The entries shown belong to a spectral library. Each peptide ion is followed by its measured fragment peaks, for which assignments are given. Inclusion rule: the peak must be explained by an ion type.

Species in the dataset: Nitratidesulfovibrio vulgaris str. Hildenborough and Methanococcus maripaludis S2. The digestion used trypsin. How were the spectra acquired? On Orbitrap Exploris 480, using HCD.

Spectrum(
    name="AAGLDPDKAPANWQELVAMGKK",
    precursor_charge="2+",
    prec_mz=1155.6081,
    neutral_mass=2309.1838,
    peak_mz=[129.103, 186.125, 332.231, 341.184, 412.222, 428.215, 456.209, 463.272, 534.309, 633.379, 640.294, 736.395, 746.462, 768.395, 782.879, 811.433, 821.419, 835.960, 839.428, 875.512, 924.479, 932.991, 933.486, 942.001, 999.508, 1073.563, 1084.577, 1146.596, 1189.640, 1471.778, 1542.819, 1670.919, 1776.914],
    rel=[18.1, 10.8, 14.6, 21.9, 13.9, 11.6, 5.5, 12.0, 25.4, 9.7, 5.2, 5.0, 7.3, 11.8, 13.0, 6.4, 10.2, 9.8, 59.0, 6.1, 5.3, 6.7, 9.4, 100.0, 7.3, 5.3, 10.2, 20.7, 5.0, 56.3, 19.9, 5.6, 5.6],
    assignment=["y1-H2O+", "internal GK", "y3+", "internal PDK", "internal PDKA", "b5+", "internal DPDK", "y4+", "y5+", "y6+", "b7+", "y13++", "y7+", "b8+", "b15++", "a9+", "b9-H2O+", "y15++", "b9+", "y8+", "b18++", "y17-H2O++", "y17-NH3++", "y17++", "y18++", "b21-H2O++", "y20++", "p-H2O++", "y10+", "y13+", "y14+", "y15+", "b17+"]
)
Confidence in the match: 99%

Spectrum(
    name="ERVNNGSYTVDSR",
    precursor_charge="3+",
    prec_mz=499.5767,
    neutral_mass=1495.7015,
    peak_mz=[102.056, 136.076, 175.120, 262.152, 307.154, 335.669, 377.179, 476.248, 577.297, 613.306, 642.335, 670.329, 684.348, 722.343, 723.336, 729.369, 739.351, 740.355, 757.364, 827.396, 920.424],
    rel=[10.0, 99.5, 26.4, 98.0, 7.8, 10.3, 46.6, 52.1, 100.0, 9.6, 11.7, 33.4, 50.8, 13.3, 10.2, 15.5, 32.7, 70.2, 51.1, 12.8, 12.9],
    assignment=["a1+", "Y immonium", "y1+", "y2+", "b5++", "b6++", "y3+", "y4+", "y5+", "b5+", "a6+", "b6+", "y12++", "y6-H2O+", "y6-NH3+", "a7+", "b7-H2O+", "y6+", "b7+", "y7+", "b8+"]
)
Confidence in the match: 99%

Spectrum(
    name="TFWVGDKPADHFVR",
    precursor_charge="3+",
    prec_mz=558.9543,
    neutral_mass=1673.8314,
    peak_mz=[120.081, 159.092, 175.119, 221.129, 244.131, 249.125, 258.161, 274.189, 279.661, 286.156, 301.152, 306.160, 334.156, 400.221, 421.224, 435.205, 458.207, 485.269, 542.786, 562.289, 571.293, 611.821, 620.828, 673.340, 704.857, 705.358, 713.868, 744.383, 824.413, 841.436, 969.531, 1141.578],
    rel=[11.4, 55.6, 10.2, 99.9, 4.9, 19.5, 26.8, 3.1, 2.8, 7.7, 3.9, 4.3, 5.7, 3.5, 11.2, 12.0, 4.4, 23.4, 3.0, 5.1, 54.4, 3.5, 54.9, 4.8, 3.3, 9.8, 52.1, 7.2, 3.2, 100.0, 7.1, 18.9],
    assignment=["F immonium", "W immonium", "y1+", "a2+", "internal DK", "b2+", "internal WV-CO", "y2+", "y4++", "internal WV", "internal GDK", "internal FW-CO", "internal FW", "internal VGDK", "y7++", "b3+", "internal WVGD", "y8++", "y9++", "y10-H2O++", "y10++", "y11-H2O++", "y11++", "y5+", "y12-H2O++", "y12-NH3++", "y12++", "y6+", "y7-NH3+", "y7+", "y8+", "y10+"]
)
Confidence in the match: 99%

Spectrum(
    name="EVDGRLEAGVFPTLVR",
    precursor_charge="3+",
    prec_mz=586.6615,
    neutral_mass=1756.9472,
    peak_mz=[102.056, 120.081, 175.120, 201.124, 229.118, 293.191, 366.726, 387.273, 488.322, 567.368, 652.343, 707.916, 732.444, 765.430, 781.388, 888.536, 909.447, 927.459, 959.574, 998.533, 1008.516, 1026.527, 1155.583],
    rel=[9.6, 100.0, 25.0, 29.2, 7.8, 50.9, 13.5, 10.1, 30.5, 6.0, 6.0, 14.0, 48.9, 45.7, 14.0, 8.0, 42.8, 34.0, 5.5, 15.6, 38.8, 32.0, 6.2],
    assignment=["a1+", "F immonium", "y1+", "a2+", "b2+", "y5++", "y6++", "y3+", "y4+", "y5-H2O+", "b6-H2O+", "y13++", "y6+", "y14++", "b7-H2O+", "y8+", "b9-H2O+", "b9+", "y9+", "a10+", "b10-H2O+", "b10+", "b11-H2O+"]
)
Confidence in the match: 99%

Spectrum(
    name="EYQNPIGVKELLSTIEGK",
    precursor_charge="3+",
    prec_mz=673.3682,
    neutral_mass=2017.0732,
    peak_mz=[101.071, 102.055, 129.102, 136.076, 147.113, 183.149, 186.125, 199.181, 204.135, 211.145, 227.175, 243.108, 265.119, 268.166, 275.103, 292.130, 293.112, 315.167, 325.189, 333.178, 367.235, 403.162, 414.235, 446.263, 517.202, 547.309, 559.333, 624.370, 634.343, 637.374, 693.916, 733.434, 742.442, 747.426, 790.461, 790.947, 791.447, 799.464, 854.492, 854.985, 860.511, 863.496, 863.992, 989.552, 1117.642, 1140.568, 1273.740],
    rel=[29.0, 15.1, 41.5, 29.7, 10.0, 16.2, 6.2, 13.7, 34.9, 6.5, 6.9, 14.3, 54.7, 7.6, 28.3, 15.1, 7.4, 14.6, 5.6, 21.4, 8.5, 44.1, 5.6, 13.7, 13.0, 14.8, 22.3, 5.5, 53.0, 28.3, 14.8, 6.3, 100.0, 34.5, 6.6, 9.0, 9.9, 44.0, 9.5, 27.3, 21.1, 16.3, 19.1, 27.2, 21.5, 10.5, 19.7],
    assignment=["Q immonium", "a1+", "y1-H2O+", "Y immonium", "y1+", "internal PI-CO", "y2-H2O+", "internal LL-CO", "y2+", "internal PI", "internal LL", "internal QN", "a2+", "internal PIG", "b2-H2O+", "internal YQ", "b2+", "y3-H2O+", "internal NPI", "y3+", "internal PIGV", "b3-H2O+", "internal GVKE", "y4+", "b4-H2O+", "y5+", "y10++", "internal PIGVKE", "y6+", "y12++", "y13++", "y14-H2O++", "y14++", "y7+", "y15-H2O++", "y15-NH3++", "y15-NH3++ isotope", "y15++", "y16-H2O++", "y16-NH3++", "y8+", "y16++", "y16++ isotope", "y9+", "y10+", "b10-H2O+", "y12+"]
)
Confidence in the match: 99%

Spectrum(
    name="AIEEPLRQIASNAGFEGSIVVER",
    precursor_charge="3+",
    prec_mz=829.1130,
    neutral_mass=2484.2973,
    peak_mz=[120.081, 157.134, 175.120, 185.129, 186.088, 202.083, 259.093, 273.121, 277.119, 304.163, 314.173, 344.158, 403.232, 443.216, 469.260, 502.300, 525.803, 561.327, 615.385, 653.355, 661.856, 697.378, 702.420, 717.380, 759.440, 809.461, 823.441, 870.474, 888.484, 937.515, 1013.552, 1022.058, 1035.551, 1050.599, 1086.586, 1092.574, 1121.633, 1142.594, 1151.105, 1163.612, 1190.663, 1208.665, 1322.717, 1364.678, 1393.752, 1450.767],
    rel=[35.5, 54.9, 19.0, 36.1, 5.6, 6.6, 9.5, 8.1, 6.8, 9.1, 14.6, 5.5, 19.0, 11.6, 9.3, 24.9, 6.4, 10.2, 15.8, 6.4, 6.3, 24.9, 16.6, 7.4, 100.0, 7.4, 6.5, 7.6, 74.4, 23.0, 8.0, 38.3, 33.1, 21.5, 12.2, 88.7, 28.0, 12.9, 25.3, 21.6, 5.4, 13.3, 9.6, 8.4, 5.8, 12.7],
    assignment=["F immonium", "a2+", "y1+", "b2+", "internal NA", "internal SN", "internal EE", "internal ASN", "internal FE", "y2+", "b3+", "internal ASNA", "y3+", "b4+", "b8++", "y4+", "b9++", "b10++", "y5+", "b6+", "b12++", "b13++", "y6+", "b14-NH3++", "y7+", "b7+", "p-NH3+++", "y8-H2O+", "y8+", "b8+", "y19-NH3++", "y19++", "y9+", "b9+", "y20++", "y10+", "b10+", "y21-NH3++", "y21++", "y11+", "b11-H2O+", "b11+", "b12+", "y13+", "b13+", "b14+"]
)
Confidence in the match: 99%